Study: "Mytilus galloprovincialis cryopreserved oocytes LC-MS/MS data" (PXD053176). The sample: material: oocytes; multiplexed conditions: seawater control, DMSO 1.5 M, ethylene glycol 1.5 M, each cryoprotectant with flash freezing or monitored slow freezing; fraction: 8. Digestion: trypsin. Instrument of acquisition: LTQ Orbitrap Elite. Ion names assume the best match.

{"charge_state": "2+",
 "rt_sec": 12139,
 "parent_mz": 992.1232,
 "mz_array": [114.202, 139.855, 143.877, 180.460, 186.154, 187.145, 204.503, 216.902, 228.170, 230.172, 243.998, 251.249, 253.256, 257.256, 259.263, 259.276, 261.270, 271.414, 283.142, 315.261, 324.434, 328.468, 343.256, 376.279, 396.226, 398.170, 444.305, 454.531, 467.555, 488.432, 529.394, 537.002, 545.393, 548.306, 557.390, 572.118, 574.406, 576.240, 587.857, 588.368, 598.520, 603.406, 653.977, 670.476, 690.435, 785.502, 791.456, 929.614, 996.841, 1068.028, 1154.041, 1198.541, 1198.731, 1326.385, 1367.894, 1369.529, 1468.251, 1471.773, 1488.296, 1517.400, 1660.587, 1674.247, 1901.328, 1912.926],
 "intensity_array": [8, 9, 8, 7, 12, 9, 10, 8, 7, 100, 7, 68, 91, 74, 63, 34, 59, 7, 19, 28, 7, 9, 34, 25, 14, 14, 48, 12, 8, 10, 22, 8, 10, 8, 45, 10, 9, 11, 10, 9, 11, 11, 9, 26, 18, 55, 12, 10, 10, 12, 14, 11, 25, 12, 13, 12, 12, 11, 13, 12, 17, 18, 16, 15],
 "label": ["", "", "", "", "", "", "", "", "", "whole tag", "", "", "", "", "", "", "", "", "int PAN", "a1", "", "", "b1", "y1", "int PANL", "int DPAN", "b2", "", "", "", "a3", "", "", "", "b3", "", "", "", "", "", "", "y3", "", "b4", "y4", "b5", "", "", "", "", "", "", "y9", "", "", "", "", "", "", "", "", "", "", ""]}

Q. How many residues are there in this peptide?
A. 14 residues in total.

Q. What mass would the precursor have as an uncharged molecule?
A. By the relation M = (m/z − 1.00728) × 2, M is 1982.232 Da.

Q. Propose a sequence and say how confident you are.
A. [TMT6plex]-LTLIDPANLLSNLK[TMT6plex] (confidence 99%)

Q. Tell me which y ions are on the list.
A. y1, y3, y4 and y9.

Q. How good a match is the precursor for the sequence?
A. Calculated m/z: 992.1164; error: +6.9 ppm.

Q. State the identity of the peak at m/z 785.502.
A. Ion: b5. m/z: 785.502. Corresponds to the first 5 residues (LTLID), charge 1+.